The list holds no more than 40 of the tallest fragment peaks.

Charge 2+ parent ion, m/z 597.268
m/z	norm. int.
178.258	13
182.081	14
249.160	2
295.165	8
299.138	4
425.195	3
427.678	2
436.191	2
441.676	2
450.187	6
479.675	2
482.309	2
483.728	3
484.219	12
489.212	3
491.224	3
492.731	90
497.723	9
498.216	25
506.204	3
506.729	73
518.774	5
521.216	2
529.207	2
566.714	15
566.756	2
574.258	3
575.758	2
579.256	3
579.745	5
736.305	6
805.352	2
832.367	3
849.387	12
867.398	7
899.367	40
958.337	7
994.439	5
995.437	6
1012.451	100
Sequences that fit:
1. YYGHTNYIY: 99%
Mods: none | Formula: C58H72N12O16 | Calculated mass: 1192.5189 Da | Intensity explained: 63% | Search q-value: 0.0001 | Source protein: Phospholipase A-2-activating protein (PLAA, Q9Y263) | Species: Homo sapiens | Order taken from the database: G3-H4, T5-N6
Peak assignments: 1012.451 = b8, 506.729 = b8^2+, 899.367 = b7, 498.216 = b8-NH3^2+, 182.081 = y1, 849.387 = y7-H2O, 497.723 = b8-H2O^2+, 295.165 = y2, 867.398 = y7, 995.437 = b8-H2O isotope, 736.305 = b6, 450.187 = b7^2+, 994.439 = b8-H2O, 299.138 = a2, 425.195 = y7-H2O^2+, 441.676 = b7-NH3^2+, 521.216 = b4

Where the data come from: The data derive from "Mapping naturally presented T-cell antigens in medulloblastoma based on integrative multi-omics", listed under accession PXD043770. The sample analysed here came from Homo sapiens. Sample details: material: brain tumor tissue; clinical group: medulloblastoma; extract: HLA class I immunoprecipitation (W6/32). Data were acquired on peptides that had not been treated with a protease. Recorded with CID fragmentation (instrument: Orbitrap Fusion Lumos).